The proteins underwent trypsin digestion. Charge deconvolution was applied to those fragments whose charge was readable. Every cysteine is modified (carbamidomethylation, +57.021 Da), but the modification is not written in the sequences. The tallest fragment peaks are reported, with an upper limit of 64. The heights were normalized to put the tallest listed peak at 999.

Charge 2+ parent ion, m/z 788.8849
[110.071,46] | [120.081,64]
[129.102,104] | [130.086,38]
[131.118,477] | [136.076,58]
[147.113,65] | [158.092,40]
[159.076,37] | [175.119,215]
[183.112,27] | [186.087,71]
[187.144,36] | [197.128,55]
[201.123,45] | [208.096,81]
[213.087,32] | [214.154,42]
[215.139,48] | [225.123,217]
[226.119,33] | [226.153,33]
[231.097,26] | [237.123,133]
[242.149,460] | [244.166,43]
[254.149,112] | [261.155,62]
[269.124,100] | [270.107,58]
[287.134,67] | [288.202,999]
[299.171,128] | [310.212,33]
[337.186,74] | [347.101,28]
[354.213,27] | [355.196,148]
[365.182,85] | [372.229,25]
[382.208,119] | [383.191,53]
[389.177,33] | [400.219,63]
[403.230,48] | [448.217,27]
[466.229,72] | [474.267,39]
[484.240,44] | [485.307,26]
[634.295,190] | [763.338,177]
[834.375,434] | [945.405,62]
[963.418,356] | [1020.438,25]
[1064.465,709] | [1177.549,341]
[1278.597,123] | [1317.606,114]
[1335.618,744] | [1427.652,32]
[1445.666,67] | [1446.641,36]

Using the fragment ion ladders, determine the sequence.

The neutral mass of the precursor (m/z 788.8849, 2+) is 1575.755 Da.

Reading the y ions from the C-terminus, with water plus a proton (19.018) as the start:
y1 175.119: +156.101 = R
y2 288.202: +113.083 = L/I
y3 403.230: +115.028 = D
y4 474.267: +71.037 = A
y5 634.295: +160.028 = C(+57.02)
y6 763.338: +129.043 = E
y7 834.375: +71.037 = A
y8 963.418: +129.043 = E
y9 1064.465: +101.047 = T
y10 1177.549: +113.084 = L/I
y11 1278.597: +101.048 = T
y12 1335.618: +57.021 = G
Remaining mass between the last y ion and MH+: 241.14 = a gap (could be L/I + Q, in either order)

The b ions, taken from the N-terminus, build up from a proton (1.007):
b2 242.149: +241.142 = a gap (could be L/I + Q, in either order)
b3 299.171: +57.022 = G
b4 400.219: +101.048 = T

These steps get as far as {241.142}GTLTEAECADLR, leaving the gaps open. Read L as L or I.

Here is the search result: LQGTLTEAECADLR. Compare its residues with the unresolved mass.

LQ accounts for the 241.142 gap (calc. 241.143).
Whole peptide: calculated 1575.756 Da, measured 1575.755.

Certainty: firm
Peaks accounted for: 175.119 (y1 +R); 288.202 (y2 +L); 403.230 (y3 +D); 474.267 (y4 +A); 634.295 (y5 +C); 763.338 (y6 +E); 834.375 (y7 +A); 963.418 (y8 +E); 1064.465 (y9 +T); 1177.549 (y10 +L); 1278.597 (y11 +T); 1335.618 (y12 +G); 242.149 (b2 +LQ); 299.171 (b3 +G); 400.219 (b4 +T); 158.092 (y1-NH3); 945.405 (y8-H2O); 1317.606 (y12-H2O); 1445.666 (y13-H2O); 1446.641 (y13-NH3); 225.123 (b2-NH3); 382.208 (b4-H2O); 383.191 (b4-NH3); 214.154 (a2); 159.076 (int GT); 186.087 (int QG); 187.144 (int TL-CO); 197.128 (int TL-H2O); 213.087 (int TE-H2O); 215.139 (int TL); 231.097 (int TE); 269.124 (int QGT-H2O); 287.134 (int QGT); 347.101 (int CAD)